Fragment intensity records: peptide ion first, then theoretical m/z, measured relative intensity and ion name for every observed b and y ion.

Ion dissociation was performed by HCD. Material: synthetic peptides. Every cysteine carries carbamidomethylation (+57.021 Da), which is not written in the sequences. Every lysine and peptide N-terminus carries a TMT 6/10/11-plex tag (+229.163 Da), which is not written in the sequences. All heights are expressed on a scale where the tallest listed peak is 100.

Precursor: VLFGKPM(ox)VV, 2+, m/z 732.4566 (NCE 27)
329.2386	100 "b1"
442.3227	62 "b2"
461.2428	44 "y4"
502.3389	82 "b5++"
550.8652	4 "b6++"
568.3410	3 "y8++"
589.3911	40 "b3"
624.3829	32 "b7++"
646.4125	10 "b4"
673.9172	99 "b8++"
818.5007	5 "y5"
875.5222	23 "y6"
1003.6705	29 "b5"
1022.5906	20 "y7"
1135.6747	29 "y8"

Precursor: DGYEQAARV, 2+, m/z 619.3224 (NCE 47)
118.0863	2 "y1"
274.1874	10 "y2"
345.1971	42 "b1"
402.2186	42 "b2"
416.2616	10 "y4"
544.3202	21 "y5"
560.7828	2 "b8++"
565.2819	100 "b3"
673.3628	6 "y6"
694.3245	95 "b4"
822.3831	48 "b5"
836.4261	3 "y7"
893.4476	51 "y8"
964.4573	10 "b7"

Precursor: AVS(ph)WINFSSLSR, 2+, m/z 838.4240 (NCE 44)
175.1190	72 "y1"
262.1510	10 "y2"
301.2073	100 "b1"
375.2350	6 "y3"
400.2757	33 "b2"
462.2671	10 "y4"
549.2991	11 "y5"
696.3675	9 "y6"
810.4105	11 "y7"
923.4945	9 "y8"
1109.5739	8 "y9"

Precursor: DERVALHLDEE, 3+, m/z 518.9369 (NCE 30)
148.0604	20 "y1"
277.1030	6 "y2"
315.6741	4 "b3++"
345.1971	61 "b1"
392.1300	4 "y3"
400.7268	7 "b5++"
457.2689	30 "b6++"
474.2397	2 "b2"
505.2140	2 "y4"
525.7983	100 "b7++"
582.3403	17 "b8++"
605.8068	10 "y10++"
639.8538	38 "b9++"
642.2729	2 "y5"
704.3751	8 "b10++"
913.5305	2 "b6"

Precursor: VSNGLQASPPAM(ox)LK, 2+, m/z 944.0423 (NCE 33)
329.2386	62 "b1"
376.2757	70 "y1"
416.2707	22 "b2"
489.3598	28 "y2"
530.3136	25 "b3"
587.3350	29 "b4"
636.3952	8 "y3"
700.4191	46 "b5"
707.4323	3 "y4"
804.4851	11 "y5"
828.4777	62 "b6"
899.5148	63 "b7"
901.5378	71 "y6"
986.5468	100 "b8"
988.5699	17 "y7"
1059.6069	14 "y8"
1187.6655	4 "y9"
1251.6895	4 "b11"
1357.7711	3 "y11"
1398.7249	3 "b12"
1511.8090	1 "b13"
1558.8461	3 "y13"